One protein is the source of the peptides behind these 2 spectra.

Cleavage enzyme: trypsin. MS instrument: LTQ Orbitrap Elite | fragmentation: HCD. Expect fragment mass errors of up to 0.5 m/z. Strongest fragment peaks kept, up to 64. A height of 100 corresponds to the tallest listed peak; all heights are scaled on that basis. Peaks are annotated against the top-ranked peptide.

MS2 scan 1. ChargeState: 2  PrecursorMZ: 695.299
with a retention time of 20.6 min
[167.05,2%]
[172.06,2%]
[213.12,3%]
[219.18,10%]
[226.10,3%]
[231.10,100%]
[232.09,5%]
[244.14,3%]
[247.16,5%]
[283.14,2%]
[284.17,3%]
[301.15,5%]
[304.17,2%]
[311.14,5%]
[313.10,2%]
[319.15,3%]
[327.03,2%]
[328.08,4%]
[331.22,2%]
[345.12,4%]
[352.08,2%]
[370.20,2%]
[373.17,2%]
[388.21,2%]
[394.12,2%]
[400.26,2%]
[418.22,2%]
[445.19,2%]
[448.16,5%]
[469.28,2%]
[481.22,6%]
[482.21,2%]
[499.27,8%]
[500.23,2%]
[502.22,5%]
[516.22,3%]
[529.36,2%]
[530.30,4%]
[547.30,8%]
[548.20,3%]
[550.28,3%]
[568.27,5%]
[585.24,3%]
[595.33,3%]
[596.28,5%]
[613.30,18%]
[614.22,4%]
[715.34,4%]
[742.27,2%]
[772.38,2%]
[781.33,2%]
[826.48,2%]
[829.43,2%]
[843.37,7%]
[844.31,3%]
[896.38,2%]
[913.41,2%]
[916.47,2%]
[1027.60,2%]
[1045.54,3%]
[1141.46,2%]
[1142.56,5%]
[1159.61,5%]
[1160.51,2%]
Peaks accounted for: 231.10 (y2); 345.12 (y3); 843.37 (y9); 247.16 (b2); 304.17 (b3); 418.22 (b4); 547.30 (b5); 715.34 (b7); 772.38 (b8); 829.43 (b9); 916.47 (b10); 1045.54 (b11); 1159.61 (b12); 213.12 (y2-H2O); 328.08 (y3-NH3); 530.30 (b5-NH3); 1027.60 (b11-H2O); 1141.46 (b12-H2O); 1142.56 (b12-NH3); 219.18 (a2); 548.20 (b5 M+1); 844.31 (y9 M+1); 1160.51 (b12 M+1)
Best candidate: VFGNEPAGGSENPD
P(correct): 99%

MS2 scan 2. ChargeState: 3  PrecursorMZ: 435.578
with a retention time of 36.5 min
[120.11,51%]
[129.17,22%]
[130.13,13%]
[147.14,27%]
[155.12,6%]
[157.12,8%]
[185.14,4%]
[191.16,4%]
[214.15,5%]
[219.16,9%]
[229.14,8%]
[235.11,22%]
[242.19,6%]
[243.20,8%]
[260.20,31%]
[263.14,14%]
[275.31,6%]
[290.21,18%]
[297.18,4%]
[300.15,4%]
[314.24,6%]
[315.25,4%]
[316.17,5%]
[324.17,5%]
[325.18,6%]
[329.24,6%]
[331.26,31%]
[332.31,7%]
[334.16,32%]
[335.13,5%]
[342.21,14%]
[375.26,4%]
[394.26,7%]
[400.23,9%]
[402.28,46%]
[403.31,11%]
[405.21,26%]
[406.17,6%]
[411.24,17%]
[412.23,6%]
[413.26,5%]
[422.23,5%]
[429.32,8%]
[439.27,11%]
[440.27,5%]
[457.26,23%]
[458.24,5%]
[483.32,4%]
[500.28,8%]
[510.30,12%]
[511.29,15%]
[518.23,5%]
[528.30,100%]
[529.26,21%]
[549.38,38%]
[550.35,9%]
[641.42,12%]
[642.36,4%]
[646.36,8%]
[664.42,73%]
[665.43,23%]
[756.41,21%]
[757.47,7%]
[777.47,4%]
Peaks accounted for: 147.14 (y1); 260.20 (y2); 331.26 (y3); 402.28 (y4); 549.38 (y5); 664.42 (y6); 777.47 (y7); 342.21 (b3); 457.26 (b4); 229.14 (b4²⁺); 528.30 (b5); 641.42 (b6); 756.41 (b7); 129.17 (y1-H2O); 242.19 (y2-H2O); 646.36 (y6-H2O); 325.18 (b3-NH3); 439.27 (b4-H2O); 510.30 (b5-H2O); 511.29 (b5-NH3); 429.32 (a4); 120.11 (Imm-F); 403.31 (y4 M+1); 458.24 (b4 M+1); 529.26 (b5 M+1); 550.35 (y5 M+1); 642.36 (b6 M+1); 665.43 (y6 M+1); 757.47 (b7 M+1)
Best candidate: KNVDALDFAALK
P(correct): 99%

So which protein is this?
Endoglucanase G (celCCG, P37700, Ruminiclostridium cellulolyticum).

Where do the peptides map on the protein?
VFGNEPAGGSENPD (644-657), KNVDALDFAALK (669-680).

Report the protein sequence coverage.
covered=26; length=725 residues; coverage=4%